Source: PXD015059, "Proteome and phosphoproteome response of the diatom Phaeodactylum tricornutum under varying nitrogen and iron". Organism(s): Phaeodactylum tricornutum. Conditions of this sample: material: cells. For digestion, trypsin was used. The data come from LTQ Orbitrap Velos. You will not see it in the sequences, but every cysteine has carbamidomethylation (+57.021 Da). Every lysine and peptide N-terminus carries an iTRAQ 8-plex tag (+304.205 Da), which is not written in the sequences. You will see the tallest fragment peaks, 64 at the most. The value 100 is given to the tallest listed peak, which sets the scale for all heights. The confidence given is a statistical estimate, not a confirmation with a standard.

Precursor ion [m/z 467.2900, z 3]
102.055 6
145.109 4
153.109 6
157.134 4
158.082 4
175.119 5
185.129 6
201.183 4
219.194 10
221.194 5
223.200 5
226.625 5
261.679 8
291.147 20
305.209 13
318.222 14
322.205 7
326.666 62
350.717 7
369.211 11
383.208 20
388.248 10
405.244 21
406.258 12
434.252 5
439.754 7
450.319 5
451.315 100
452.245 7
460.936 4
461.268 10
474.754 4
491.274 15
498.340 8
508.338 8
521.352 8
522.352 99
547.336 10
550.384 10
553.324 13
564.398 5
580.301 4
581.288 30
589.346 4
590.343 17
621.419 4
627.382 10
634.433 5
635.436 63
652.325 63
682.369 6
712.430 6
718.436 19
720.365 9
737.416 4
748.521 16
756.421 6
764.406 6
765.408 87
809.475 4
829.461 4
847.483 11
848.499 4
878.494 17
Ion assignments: 451.315 (y(1)), 522.352 (y(2)), 261.679 (y(2)++), 635.436 (y(3)), 318.222 (y(3)++), 748.521 (y(4)), 452.245 (b(1)), 581.288 (b(2)), 652.325 (b(3)), 765.408 (b(4)), 878.494 (b(5)), 737.416 (a(4)), 157.134 (internal-AI-CO), 185.129 (internal-AI), 102.055 (E immonium), 305.209 (intact tag)
Top hit: M[Oxidation]EAILAK
Certainty: 0.70
Competing matches: M[Oxidation]EALLAK, 0.20
Mass alone cannot separate the I and L versions.
Neutral mass: 1398.848 Da